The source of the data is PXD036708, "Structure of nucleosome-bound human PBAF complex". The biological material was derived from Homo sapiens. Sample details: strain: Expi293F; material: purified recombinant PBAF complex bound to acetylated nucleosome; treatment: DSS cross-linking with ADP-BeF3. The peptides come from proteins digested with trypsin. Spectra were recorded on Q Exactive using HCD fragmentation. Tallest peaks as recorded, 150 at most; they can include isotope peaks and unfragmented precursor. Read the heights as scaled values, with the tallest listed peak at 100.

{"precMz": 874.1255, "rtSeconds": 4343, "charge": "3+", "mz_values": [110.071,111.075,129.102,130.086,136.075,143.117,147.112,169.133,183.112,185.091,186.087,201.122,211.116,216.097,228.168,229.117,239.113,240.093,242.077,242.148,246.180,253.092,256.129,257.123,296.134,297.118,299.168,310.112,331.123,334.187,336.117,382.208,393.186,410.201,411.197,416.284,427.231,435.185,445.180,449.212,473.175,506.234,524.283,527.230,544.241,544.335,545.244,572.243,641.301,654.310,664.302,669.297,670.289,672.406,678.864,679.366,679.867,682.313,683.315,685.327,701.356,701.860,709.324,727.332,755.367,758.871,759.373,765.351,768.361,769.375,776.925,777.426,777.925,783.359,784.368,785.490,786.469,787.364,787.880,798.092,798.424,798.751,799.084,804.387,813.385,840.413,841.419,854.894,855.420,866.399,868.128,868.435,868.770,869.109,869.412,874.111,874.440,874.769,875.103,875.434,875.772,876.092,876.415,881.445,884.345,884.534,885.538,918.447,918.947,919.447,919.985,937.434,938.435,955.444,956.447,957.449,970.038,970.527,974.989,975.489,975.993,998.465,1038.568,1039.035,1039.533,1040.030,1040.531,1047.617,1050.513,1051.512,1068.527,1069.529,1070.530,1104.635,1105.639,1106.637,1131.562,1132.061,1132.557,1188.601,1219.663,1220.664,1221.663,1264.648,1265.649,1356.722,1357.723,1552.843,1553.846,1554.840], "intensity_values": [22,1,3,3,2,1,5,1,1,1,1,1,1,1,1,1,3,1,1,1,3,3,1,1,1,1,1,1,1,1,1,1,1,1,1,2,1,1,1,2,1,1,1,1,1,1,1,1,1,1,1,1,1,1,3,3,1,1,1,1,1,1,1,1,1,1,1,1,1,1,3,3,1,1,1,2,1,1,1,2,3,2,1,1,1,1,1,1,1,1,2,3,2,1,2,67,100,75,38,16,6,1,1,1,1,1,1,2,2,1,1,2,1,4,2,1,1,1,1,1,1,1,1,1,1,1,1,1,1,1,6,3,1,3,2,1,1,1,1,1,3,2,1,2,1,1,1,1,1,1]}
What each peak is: imm. H at 110.071, imm. H isotope at 111.075, y1-H2O at 129.102, y1-NH3 at 130.086, imm. Y at 136.075, y1 at 147.112, internal QG at 186.087, a2 at 201.122, internal TH-CO at 211.116, internal SGA at 216.097, y2-H2O at 228.168, b2 at 229.117, internal TH at 239.113, internal LQ at 242.148, y2 at 246.180, internal HD at 253.092, internal QQ at 257.123, internal QGI at 299.168, internal HDG at 310.112, internal DSGA at 331.123, internal PVH at 334.187, internal DGY at 336.117, internal ATHT at 411.197, y4 at 416.284, internal LQQG at 427.231, internal DGYV at 435.185, internal PVHD at 449.212, internal HDGY at 473.175, internal PVHDG at 506.234, b7-H2O at 664.302, internal PVHDGY at 669.297, y6 at 672.406, y12++ at 678.864, y12++ isotope at 679.366, y12++ 2nd isotope at 679.867, b7 at 682.313, b7 isotope at 683.315, b14++ at 701.356, b14++ isotope at 701.860, a8 at 755.367, b15++ at 758.871, b15++ isotope at 759.373, b8-H2O at 765.351, y14++ at 776.925, y14++ isotope at 777.426, y14++ 2nd isotope at 777.925, b8 at 783.359, b8 isotope at 784.368, y7 at 785.490, y23+++ at 798.092, y23+++ isotope at 798.424, y23+++ 2nd isotope at 798.751, y23+++ 3rd isotope at 799.084, b9-H2O at 866.399, precursor-H2O+++ at 868.128, b18++ at 918.447, b18++ isotope at 918.947, b18++ 2nd isotope at 919.447, b10-H2O at 937.434, b10-H2O isotope at 938.435, b10 at 955.444, b10 isotope at 956.447, b10 2nd isotope at 957.449, y18++ at 970.038, b19++ at 974.989, b19++ isotope at 975.489, b19++ 2nd isotope at 975.993, y19++ at 1038.568, a11 at 1040.531, y9 at 1047.617, b11-H2O at 1050.513, b11-H2O isotope at 1051.512, b11 at 1068.527, b11 isotope at 1069.529, b11 2nd isotope at 1070.530, y10 at 1104.635, y10 isotope at 1105.639, y10 2nd isotope at 1106.637, b22++ at 1131.562, b22++ isotope at 1132.061, b22++ 2nd isotope at 1132.557, y11 at 1219.663, y11 isotope at 1220.664, y11 2nd isotope at 1221.663, b13 at 1264.648, b13 isotope at 1265.649, y12 at 1356.722, y12 isotope at 1357.723, y14 at 1552.843, y14 isotope at 1553.846, y14 2nd isotope at 1554.840
Sequence: LDSGATHTTAIPVHDGYVLQQGIVK
Estimated probability: 99%
PTMs: none
Chemical formula: C116H186N32O37
Precursor error: -4.2 ppm
Matched intensity: 30%
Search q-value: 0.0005
Neutral mass: 2619.355 Da
Cleavage: one end was not made by the enzyme
Order taken from the database: L1-D2, S3-T6, T9-A10, P12-V13, Y17-V18